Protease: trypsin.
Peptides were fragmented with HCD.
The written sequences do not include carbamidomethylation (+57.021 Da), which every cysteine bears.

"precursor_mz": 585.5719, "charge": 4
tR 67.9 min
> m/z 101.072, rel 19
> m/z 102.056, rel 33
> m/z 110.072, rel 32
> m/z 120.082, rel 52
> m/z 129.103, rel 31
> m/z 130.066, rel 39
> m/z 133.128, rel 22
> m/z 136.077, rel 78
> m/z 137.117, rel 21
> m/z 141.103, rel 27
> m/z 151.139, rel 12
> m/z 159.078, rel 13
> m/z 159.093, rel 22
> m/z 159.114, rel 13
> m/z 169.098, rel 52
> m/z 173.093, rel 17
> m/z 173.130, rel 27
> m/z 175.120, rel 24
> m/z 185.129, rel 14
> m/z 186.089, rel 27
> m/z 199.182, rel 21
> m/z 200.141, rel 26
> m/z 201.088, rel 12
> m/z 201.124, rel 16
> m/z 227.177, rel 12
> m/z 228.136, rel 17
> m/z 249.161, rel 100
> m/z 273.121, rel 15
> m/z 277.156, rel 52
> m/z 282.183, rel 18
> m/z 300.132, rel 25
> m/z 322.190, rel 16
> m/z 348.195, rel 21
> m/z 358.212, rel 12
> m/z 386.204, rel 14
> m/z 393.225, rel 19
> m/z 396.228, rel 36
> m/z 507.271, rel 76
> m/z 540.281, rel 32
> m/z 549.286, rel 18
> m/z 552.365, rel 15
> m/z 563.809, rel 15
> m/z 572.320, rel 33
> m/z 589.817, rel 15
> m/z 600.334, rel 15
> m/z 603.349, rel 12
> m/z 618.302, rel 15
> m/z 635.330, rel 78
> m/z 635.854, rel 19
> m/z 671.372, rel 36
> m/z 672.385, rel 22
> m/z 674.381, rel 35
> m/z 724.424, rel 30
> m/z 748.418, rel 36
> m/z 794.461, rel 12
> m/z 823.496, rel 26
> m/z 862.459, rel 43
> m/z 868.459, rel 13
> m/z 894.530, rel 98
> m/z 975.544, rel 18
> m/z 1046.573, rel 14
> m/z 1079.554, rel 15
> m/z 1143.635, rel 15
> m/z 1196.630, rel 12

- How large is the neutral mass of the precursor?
  2338.258 Da, which is the difference m/z − 1.00728 multiplied by 4.

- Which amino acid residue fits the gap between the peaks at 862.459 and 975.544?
  The gap equals 113.085 and corresponds to leucine or isoleucine (L/I), which has a residue mass of 113.084.

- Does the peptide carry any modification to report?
  No.

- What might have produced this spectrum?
  1. ASNIKAPGEQTVPALNLQNAFR, firm, 99%

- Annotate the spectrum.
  {"y1": 175.120, "y2": 322.190, "y3": 393.225, "y4": 507.271, "y5": 635.330, "y6": 748.418, "y7": 862.459, "y8": 975.544, "y9": 1046.573, "y10": 1143.635, "y10^2": 572.320, "y12^2": 672.385, "b2": 159.078, "b3": 273.121, "b4": 386.204, "b9": 868.459, "b11^2": 549.286, "b12": 1196.630, "y5-17": 618.302, "y10-17^2": 563.809, "b11-18": 1079.554, "b11-18^2": 540.281, "b12-18^2": 589.817, "a4": 358.212, "internal-PAL": 282.183, "internal-PALN": 396.228, "imm. Q": 101.072, "imm. E": 102.056, "imm. F": 120.082}

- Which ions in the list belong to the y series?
  y1, y2, y3, y4, y5, y6, y7, y8, y9, y10 and y12.

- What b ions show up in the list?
  b2, b3, b4, b9, b11 and b12.